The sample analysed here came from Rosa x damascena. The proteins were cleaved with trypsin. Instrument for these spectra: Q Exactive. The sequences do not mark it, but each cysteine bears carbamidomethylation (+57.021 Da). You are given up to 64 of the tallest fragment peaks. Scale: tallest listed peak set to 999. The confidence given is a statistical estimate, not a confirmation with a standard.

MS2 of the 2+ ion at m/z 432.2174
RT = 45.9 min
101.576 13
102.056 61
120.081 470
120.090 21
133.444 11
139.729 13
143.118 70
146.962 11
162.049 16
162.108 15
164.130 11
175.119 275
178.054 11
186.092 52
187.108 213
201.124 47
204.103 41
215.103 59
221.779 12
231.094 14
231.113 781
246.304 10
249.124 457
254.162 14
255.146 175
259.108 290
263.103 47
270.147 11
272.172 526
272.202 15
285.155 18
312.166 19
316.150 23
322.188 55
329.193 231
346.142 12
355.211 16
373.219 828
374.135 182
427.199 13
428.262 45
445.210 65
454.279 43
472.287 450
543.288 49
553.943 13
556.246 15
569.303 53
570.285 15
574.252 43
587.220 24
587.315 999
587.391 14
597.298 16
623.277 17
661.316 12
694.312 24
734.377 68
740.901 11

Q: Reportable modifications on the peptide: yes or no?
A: No, nothing to report.

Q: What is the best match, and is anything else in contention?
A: EFDVTPR
Confidence: 0.99

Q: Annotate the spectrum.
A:
ion	m/z
y(5)	587.32
y(3)	373.22
y(2)	272.17
immonium F	120.08
a(2)	249.12
y(4)	472.29
b(2)-H2O	259.11
y(1)	175.12
int DV-CO	187.11
b(3)-H2O	374.14
y(2)-NH3	255.15
y(6)	734.38
a(1)	102.06
int DV	215.10
y(5)-H2O	569.30
int VT	201.12
int FD	263.10
b(5)-H2O	574.25
y(4)-H2O	454.28
int DVT	316.15
y(5)-H2O 2+	285.16
y(3)-H2O	355.21
y(5)-NH3	570.29
y(2)-H2O	254.16